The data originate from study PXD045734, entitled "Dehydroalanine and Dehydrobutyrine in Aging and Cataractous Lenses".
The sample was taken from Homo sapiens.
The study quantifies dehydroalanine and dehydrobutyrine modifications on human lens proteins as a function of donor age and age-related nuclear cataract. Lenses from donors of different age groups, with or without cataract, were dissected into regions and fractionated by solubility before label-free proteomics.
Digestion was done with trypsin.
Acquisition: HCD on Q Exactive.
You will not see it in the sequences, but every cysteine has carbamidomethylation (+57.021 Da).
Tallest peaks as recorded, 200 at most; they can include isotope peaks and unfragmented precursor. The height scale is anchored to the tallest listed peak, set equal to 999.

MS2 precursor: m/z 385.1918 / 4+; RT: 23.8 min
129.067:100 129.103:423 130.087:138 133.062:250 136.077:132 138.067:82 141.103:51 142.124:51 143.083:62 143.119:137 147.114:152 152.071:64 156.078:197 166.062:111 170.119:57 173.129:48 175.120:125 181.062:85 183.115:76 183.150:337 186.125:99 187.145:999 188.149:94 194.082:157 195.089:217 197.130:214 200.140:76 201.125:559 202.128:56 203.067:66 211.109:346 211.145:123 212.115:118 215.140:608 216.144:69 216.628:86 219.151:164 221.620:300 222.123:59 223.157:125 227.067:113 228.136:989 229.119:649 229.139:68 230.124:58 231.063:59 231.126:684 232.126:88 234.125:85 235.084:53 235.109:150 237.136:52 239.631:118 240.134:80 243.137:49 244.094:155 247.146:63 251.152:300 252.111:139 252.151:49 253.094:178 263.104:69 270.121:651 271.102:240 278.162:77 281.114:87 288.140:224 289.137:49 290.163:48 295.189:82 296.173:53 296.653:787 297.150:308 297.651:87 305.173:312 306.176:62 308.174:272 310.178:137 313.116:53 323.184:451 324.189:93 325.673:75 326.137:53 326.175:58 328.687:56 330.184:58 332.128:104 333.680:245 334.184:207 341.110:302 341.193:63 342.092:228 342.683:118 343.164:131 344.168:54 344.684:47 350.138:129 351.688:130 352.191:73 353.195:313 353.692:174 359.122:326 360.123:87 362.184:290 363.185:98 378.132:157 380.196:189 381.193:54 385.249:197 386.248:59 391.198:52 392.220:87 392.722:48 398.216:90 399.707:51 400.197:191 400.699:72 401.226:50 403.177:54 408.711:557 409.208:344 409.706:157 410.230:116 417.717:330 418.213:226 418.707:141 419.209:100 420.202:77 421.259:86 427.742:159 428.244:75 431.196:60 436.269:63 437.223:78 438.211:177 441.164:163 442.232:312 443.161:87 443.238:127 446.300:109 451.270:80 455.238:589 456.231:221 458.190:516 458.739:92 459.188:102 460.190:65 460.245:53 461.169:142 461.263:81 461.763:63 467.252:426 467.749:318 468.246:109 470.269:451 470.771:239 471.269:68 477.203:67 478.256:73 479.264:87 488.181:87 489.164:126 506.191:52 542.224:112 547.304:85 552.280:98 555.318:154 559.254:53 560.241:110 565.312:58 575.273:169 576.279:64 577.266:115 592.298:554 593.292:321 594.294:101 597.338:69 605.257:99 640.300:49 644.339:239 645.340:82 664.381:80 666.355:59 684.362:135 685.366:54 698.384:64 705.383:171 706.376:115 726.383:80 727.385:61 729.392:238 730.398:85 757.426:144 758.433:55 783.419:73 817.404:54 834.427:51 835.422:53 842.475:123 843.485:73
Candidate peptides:
1. VQDDFVEIHGKHN 0.99
PTMs: none | Elemental formula: C67H100N20O22 | Error: +3.9 ppm | Bonds covered: 11 of 12 | Protein match: Alpha-crystallin A chain (CRYAA, P02489) | Residues: 89-101 | Precursor neutral mass: 1536.738 Da | Order taken from the database: V1-Q2
Ions assigned:
m/z 133.062: y1
m/z 270.121: y2
m/z 398.216: y3
m/z 455.238: y4
m/z 592.298: y5
m/z 296.653: y5^2
m/z 705.383: y6
m/z 353.195: y6^2
m/z 834.427: y7
m/z 417.717: y7^2
m/z 467.252: y8^2
m/z 228.136: b2
m/z 343.164: b3
m/z 458.190: b4
m/z 605.257: b5
m/z 252.111: y2-H2O
m/z 253.094: y2-NH3
m/z 381.193: y3-NH3
m/z 438.211: y4-NH3
m/z 575.273: y5-NH3
m/z 288.140: y5-NH3^2
m/z 344.684: y6-NH3^2
m/z 817.404: y7-NH3
m/z 408.711: y7-H2O^2
m/z 458.739: y8-NH3^2
m/z 211.109: b2-NH3
m/z 326.137: b3-NH3
m/z 441.164: b4-NH3
m/z 200.140: a2
m/z 577.266: a5
m/z 308.174: int(IHG)
m/z 323.184: int(HGK)
m/z 359.122: int(QDD)
m/z 362.184: int(EIH-H2O)
m/z 378.132: int(DDF)
m/z 380.196: int(EIH)
m/z 436.269: int(IHGK)
m/z 460.245: int(HGKH)
m/z 477.203: int(DDFV)
m/z 479.264: int(VEIH)
m/z 506.191: int(QDDF)
m/z 212.115: b2-NH3+i
m/z 229.139: b2+i
m/z 324.189: int(HGK)+i
m/z 344.168: b3+i
m/z 360.123: int(QDD)+i
m/z 363.185: int(EIH-H2O)+i
m/z 467.749: y8^2+i
m/z 576.279: y5-NH3+i